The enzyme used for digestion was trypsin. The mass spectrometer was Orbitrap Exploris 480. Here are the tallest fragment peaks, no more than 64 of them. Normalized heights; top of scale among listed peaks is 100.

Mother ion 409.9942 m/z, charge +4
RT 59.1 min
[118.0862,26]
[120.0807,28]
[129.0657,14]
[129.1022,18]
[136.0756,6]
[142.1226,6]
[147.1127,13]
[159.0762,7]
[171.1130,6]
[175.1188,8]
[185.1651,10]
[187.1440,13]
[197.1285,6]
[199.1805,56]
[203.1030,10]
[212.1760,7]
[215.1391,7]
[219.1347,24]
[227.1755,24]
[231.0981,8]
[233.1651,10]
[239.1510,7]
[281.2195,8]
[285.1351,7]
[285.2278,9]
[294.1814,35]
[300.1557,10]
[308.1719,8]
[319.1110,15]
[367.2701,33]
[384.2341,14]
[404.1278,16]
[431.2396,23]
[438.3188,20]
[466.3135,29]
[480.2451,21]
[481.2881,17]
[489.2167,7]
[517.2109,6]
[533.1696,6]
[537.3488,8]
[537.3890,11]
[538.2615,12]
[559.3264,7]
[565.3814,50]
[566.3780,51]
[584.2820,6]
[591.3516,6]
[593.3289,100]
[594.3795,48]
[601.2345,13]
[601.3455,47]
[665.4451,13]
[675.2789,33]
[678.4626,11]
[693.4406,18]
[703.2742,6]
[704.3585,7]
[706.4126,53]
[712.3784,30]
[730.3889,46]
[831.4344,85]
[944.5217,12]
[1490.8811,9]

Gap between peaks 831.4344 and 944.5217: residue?
A difference of 113.0873 is observed; it matches leucine or isoleucine (L/I), residue mass 113.0841.

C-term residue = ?
It is lysine (K).

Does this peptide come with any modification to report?
None.

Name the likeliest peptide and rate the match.
GAVRPIVLTEGLHFK
How sure: 99%
Other candidates: none

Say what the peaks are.
immonium F 120.0807; b2 129.0657; y1-H2O 129.1022; y1 147.1127; y2 294.1814; internal EGL 300.1557; internal GLH 308.1719; b4 384.2341; y3 431.2396; internal VRPI 466.3135; b5 481.2881; y5 601.3455; a7 665.4451; b7 693.4406; y6-H2O 712.3784; y6 730.3889; y7 831.4344; y8 944.5217; y13-H2O 1490.8811